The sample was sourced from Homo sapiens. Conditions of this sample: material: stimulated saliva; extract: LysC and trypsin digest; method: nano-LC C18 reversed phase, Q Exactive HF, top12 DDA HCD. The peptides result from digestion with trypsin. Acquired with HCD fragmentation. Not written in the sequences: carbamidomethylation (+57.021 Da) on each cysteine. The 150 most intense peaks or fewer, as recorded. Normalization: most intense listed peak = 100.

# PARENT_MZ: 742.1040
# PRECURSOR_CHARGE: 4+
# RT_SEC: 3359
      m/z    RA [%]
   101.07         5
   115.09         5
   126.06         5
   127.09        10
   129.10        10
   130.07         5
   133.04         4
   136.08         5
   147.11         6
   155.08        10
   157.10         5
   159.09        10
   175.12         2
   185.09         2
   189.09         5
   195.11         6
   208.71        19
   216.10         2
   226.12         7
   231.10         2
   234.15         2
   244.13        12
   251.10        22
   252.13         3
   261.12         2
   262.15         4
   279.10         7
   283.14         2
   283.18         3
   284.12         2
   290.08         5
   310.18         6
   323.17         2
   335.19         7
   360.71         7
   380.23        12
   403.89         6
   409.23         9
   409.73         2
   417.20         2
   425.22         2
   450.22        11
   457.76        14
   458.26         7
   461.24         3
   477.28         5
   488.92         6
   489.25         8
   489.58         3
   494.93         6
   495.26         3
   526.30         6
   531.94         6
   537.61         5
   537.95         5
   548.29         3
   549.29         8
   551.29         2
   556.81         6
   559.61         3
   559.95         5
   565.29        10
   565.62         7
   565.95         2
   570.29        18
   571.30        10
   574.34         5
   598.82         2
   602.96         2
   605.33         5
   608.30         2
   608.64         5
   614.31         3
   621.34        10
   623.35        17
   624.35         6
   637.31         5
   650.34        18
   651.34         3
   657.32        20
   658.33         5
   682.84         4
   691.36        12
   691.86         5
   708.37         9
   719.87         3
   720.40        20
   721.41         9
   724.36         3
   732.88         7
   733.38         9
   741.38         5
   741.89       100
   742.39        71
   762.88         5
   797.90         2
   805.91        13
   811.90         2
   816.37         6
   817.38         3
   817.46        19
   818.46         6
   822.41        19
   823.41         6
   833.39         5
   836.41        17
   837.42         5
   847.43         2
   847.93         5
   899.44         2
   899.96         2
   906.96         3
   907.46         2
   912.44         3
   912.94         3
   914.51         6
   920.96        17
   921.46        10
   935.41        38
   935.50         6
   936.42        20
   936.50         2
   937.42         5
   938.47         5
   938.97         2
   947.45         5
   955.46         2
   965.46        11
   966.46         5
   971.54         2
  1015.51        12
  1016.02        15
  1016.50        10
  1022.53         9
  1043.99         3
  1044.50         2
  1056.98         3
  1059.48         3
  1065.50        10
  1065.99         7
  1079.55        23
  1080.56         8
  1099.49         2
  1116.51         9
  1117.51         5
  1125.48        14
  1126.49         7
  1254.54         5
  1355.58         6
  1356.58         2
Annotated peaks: y1 = 147.11; y2 = 234.15; y3 = 335.19; y4 = 450.22; y5 = 549.29; y6 = 650.34; y7 = 836.41; y8 = 965.46; y9 = 1125.48; y10 = 1254.54; y11 = 1355.58; y15++ = 935.41; b11++ = 691.36; b11+++ = 461.24; b12+++ = 494.93; b13++ = 805.91; b13+++ = 537.61; b15++ = 920.96; b15+++ = 614.31; b17++ = 1065.50; y1-H2O = 129.10; y3-H2O++ = 159.09; y8-H2O = 947.45; b2-NH3++ = 127.09; b9-NH3 = 1079.55; b11-NH3++ = 682.84; b12-H2O++ = 732.88; b14-H2O++ = 847.43; b14-NH3++ = 847.93; b15-NH3++ = 912.44; b17-NH3++ = 1056.98; internal-TVDT = 417.20; immonium Q = 101.07; immonium C(cam) = 133.04; immonium Y = 136.08; b12+++ isotope = 495.26; b13+++ isotope = 537.95; y6 isotope = 651.34; b11++ isotope = 691.86; b12-H2O++ isotope = 733.38; y7 isotope = 837.42; b15-NH3++ isotope = 912.94; b15++ isotope = 921.46; y8 isotope = 966.46; b17++ isotope = 1065.99; b9-NH3 isotope = 1080.56; y9 isotope = 1126.49; y11 isotope = 1356.58
Proposed sequence: LRQ[Deamidated]RPYGSHRETQTECEWTVDTSK (moderate, 65%); LRQRPYGSHRETQ[Deamidated]TECEWTVDTSK (very low, 35%)
These differ only in where the modification sits.
Protein: Desmoplakin (DSP, P15924); Species: Homo sapiens; Measured neutral mass: 2964.387 Da